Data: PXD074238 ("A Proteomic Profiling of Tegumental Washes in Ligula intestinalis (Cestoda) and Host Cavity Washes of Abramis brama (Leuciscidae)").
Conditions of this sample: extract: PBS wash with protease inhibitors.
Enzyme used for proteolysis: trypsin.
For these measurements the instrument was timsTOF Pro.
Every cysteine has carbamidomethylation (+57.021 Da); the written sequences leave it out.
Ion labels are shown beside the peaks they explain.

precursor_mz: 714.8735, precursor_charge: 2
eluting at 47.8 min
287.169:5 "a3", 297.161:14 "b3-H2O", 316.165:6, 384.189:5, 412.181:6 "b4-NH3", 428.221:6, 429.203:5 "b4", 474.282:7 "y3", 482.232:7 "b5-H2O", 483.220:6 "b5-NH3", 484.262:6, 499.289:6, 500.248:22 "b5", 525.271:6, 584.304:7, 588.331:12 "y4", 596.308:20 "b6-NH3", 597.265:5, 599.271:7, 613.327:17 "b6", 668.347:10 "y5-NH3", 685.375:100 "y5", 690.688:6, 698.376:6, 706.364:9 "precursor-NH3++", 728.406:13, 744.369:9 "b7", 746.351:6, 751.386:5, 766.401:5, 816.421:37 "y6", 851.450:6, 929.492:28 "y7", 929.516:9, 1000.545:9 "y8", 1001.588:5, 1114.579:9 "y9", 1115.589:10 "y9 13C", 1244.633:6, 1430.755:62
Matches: {"GKENALMPNWLR": "almost certain, 99%"}
Calculated monoisotopic mass: 1427.7344 Da; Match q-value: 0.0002